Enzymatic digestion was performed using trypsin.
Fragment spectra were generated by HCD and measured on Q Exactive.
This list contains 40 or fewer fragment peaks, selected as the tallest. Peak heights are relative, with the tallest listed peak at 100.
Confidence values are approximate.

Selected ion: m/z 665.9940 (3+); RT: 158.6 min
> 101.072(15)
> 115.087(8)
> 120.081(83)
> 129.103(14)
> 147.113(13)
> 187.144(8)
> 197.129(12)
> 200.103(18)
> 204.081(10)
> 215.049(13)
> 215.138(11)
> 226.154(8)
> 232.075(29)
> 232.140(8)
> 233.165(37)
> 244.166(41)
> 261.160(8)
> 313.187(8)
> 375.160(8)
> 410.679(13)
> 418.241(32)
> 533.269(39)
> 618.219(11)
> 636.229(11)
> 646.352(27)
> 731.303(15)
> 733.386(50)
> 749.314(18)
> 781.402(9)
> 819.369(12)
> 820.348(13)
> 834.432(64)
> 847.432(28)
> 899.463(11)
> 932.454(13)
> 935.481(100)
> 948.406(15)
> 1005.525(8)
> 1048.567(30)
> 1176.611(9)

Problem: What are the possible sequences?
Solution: {"AC[Carbamidomethyl]SDTTLAQITTSLDSVGR": "99%"}

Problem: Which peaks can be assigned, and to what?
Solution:
m/z 101.07: imm(Q)
m/z 187.14: int. TL-CO
m/z 197.13: int. TL-H2O
m/z 200.10: int. AQ
m/z 204.08: a2
m/z 215.14: int. TL
m/z 232.08: b2
m/z 232.14: y2
m/z 313.19: int. LAQ
m/z 418.24: y4
m/z 533.27: y5
m/z 618.22: b6-H2O
m/z 636.23: b6
m/z 646.35: y6
m/z 731.30: b7-H2O
m/z 733.39: y7
m/z 749.31: b7
m/z 820.35: b8
m/z 834.43: y8
m/z 935.48: y9
m/z 948.41: b9
m/z 1048.57: y10

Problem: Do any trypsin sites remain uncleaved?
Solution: Zero.

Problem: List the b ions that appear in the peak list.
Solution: b2, b6, b7, b8 and b9.

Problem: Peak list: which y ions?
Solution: y2, y4, y5, y6, y7, y8, y9 and y10.

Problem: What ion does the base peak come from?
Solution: m/z 935.481 corresponds to y9, i.e. the last 9 residues (TTSLDSVGR), charge 1+.